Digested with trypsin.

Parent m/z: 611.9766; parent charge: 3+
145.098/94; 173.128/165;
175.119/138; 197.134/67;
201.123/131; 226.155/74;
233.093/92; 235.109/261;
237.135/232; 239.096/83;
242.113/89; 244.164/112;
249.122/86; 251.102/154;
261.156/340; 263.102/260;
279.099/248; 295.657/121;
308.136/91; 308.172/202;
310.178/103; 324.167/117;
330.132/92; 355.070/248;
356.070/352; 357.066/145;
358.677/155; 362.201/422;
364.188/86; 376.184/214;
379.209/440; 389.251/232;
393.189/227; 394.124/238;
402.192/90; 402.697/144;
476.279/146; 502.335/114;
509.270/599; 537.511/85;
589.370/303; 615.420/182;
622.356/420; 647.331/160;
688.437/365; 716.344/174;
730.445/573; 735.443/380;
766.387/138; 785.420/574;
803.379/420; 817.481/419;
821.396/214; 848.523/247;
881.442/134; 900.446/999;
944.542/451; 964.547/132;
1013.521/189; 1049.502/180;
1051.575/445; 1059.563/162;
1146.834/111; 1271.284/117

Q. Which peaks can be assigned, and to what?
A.
ion	m/z
y(8)	900.446
y(5)	509.270
y(7)	785.420
b(4)	379.209
y(4)	362.201
b(10)-H2O	803.379
y(6)	622.356
y(3)	261.156
internal DY	279.099
b(2)	237.135
b(10)	821.396
b(3)	308.172
b(12)	1049.502
b(9)-H2O	716.344
internal SL-CO	173.128
b(8)	647.331
b(9)-H2O 2+	358.677
internal DY-CO	251.102
internal SL	201.123
b(7) 2+	295.657
b(8) 2+	324.167
b(10)-H2O 2+	402.192
internal FT	249.122

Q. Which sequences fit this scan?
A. VHAAPGGGSSLDYLFTGGK (confidence 99%)

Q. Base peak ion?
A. Ion: y(8). m/z: 900.446. Corresponds to the last 8 residues (DYLFTGGK), charge 1+.

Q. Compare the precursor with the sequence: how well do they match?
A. Calculation gives m/z 611.9758, hence an error of +1.2 ppm.

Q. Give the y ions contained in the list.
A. y3, y4, y5, y6, y7 and y8.

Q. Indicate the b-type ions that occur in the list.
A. b2, b3, b4, b7, b8, b10 and b12.